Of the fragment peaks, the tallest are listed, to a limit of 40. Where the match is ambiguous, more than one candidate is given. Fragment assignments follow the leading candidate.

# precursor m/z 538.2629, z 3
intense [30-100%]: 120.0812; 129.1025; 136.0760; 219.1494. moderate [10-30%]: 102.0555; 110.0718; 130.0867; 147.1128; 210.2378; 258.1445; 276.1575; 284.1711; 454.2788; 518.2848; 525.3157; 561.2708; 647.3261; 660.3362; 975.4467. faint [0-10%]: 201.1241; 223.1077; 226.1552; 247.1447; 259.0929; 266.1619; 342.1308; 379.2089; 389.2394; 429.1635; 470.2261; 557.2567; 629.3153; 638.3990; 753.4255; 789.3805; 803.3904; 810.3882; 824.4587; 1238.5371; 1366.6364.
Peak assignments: 147.1128 = y1, 276.1575 = y2, 389.2394 = y3, 518.2848 = y4, 647.3261 = y5, 810.3882 = y6, 1238.5371 = y10, 1366.6364 = y11, 247.1447 = b2, 803.3904 = b7, 129.1025 = y1-H2O, 130.0867 = y1-NH3, 258.1445 = y2-H2O, 629.3153 = y5-H2O, 454.2788 = b4-H2O, 219.1494 = a2, 226.1552 = KP internal, 259.0929 = EE internal, 342.1308 = PED internal, 429.1635 = PEDS internal, 470.2261 = KPED internal, 102.0555 = immonium E, 120.0812 = immonium F, 136.0760 = immonium Y
Proposed peptide: FVKPEDSYEELEK - 99%
Theoretical neutral mass: 1611.7668 Da
Precursor mass error: +0.0 ppm
Explained intensity: 75%
Bonds covered: 8 of 12
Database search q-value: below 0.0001
Observed mass: 1611.767 Da

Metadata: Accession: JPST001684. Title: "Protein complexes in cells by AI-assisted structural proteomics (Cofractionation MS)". This sample is of Bacillus subtilis subsp. subtilis str. 168 origin. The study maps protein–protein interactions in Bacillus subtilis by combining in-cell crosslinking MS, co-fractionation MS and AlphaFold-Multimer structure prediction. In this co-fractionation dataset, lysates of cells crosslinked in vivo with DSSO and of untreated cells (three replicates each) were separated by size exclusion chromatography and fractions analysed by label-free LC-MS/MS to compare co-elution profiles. Conditions of this sample: strain: 168. The digest was prepared with trypsin. Acquisition instrument: Q Exactive.